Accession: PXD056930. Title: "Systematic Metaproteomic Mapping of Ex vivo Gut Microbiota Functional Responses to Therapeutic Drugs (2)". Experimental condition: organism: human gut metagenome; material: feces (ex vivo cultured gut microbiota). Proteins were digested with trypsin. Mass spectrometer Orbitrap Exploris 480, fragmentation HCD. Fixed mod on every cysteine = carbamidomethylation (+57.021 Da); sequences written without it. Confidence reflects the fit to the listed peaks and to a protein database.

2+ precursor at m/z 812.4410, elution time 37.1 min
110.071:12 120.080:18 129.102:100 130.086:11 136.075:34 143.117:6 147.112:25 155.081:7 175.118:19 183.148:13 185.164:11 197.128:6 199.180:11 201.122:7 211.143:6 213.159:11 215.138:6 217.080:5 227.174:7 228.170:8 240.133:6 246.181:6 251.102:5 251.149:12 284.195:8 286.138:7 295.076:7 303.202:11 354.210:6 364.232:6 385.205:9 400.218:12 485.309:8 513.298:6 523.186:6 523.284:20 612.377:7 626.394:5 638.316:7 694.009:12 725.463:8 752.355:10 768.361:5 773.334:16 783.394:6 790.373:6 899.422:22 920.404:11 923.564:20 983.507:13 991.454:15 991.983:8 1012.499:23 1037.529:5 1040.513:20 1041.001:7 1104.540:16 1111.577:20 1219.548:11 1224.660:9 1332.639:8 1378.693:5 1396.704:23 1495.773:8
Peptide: KVGDIVIFNDGYGVK 0.99
PTMs: none
Formula: C75H118N18O22
Monoisotopic mass: 1622.8668 Da
Mass error: +0.4 ppm
Explained intensity: 53%
Backbone bonds with an ion: 12 of 14
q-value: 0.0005
Termini: one end was not made by the enzyme
Order not fixed by the main ion series: G3-D4, G11-Y12
Matched peaks: y1-H2O (129.102); immonium Y (136.075); y1 (147.112); y9 (1012.499); y13 (1396.704); y8 (899.422); y10 (1111.577); y5 (523.284); immonium F (120.080); b4 (400.218); y1-NH3 (130.086); y3 (303.202); y7 (752.355); y11 (1224.660); internal-VGDI (385.205); a5 (485.309); b2 (228.170); y14 (1495.773); b6 (612.377); internal-GDI (286.138); y6 (638.316); b2-NH3 (211.143); y2 (246.181); b5 (513.298); b13 (1378.693)